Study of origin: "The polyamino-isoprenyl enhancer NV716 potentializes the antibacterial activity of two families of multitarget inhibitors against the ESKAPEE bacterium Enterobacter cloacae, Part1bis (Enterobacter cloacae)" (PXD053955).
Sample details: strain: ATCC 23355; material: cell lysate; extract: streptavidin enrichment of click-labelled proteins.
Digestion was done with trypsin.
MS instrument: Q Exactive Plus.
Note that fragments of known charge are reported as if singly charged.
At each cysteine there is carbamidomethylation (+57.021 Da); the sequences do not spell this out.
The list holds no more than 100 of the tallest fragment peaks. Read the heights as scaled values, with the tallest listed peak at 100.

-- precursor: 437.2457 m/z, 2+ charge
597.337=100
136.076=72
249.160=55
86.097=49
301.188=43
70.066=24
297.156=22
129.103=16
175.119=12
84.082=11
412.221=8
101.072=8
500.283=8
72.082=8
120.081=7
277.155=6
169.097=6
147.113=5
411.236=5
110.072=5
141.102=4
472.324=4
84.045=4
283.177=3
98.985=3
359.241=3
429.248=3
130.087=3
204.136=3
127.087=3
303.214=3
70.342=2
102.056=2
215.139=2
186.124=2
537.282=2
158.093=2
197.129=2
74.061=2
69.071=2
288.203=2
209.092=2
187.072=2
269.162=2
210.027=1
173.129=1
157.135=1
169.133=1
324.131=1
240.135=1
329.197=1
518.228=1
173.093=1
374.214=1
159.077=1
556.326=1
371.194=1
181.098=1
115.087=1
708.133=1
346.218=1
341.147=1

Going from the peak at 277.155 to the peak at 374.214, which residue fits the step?
Here the gap is 97.059, a match for proline (P) with its residue mass of 97.053.

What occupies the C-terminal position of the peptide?
The residue is lysine (K).

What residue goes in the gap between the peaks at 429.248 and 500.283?
The gap is 71.035, which matches alanine (A), residue mass 71.037.

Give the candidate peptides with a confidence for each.
YLPAQPGK, confident

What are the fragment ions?
y1 147.113
y2 204.136
y3 301.188
y4 429.248
y5 500.283
y6 597.337
b2 277.155
b3 374.214
y1-H2O 129.103
y1-NH3 130.087
y2-H2O 186.124
y3-H2O 283.177
y4-H2O 411.236
y4-NH3 412.221
a2 249.160
a3 346.218
int PA-CO 141.102
int PA 169.097
int PAQ 297.156
immonium P 70.066
immonium Q-NH3 84.045
immonium K-NH3 84.082
immonium L/I 86.097
immonium Q 101.072
immonium Y 136.076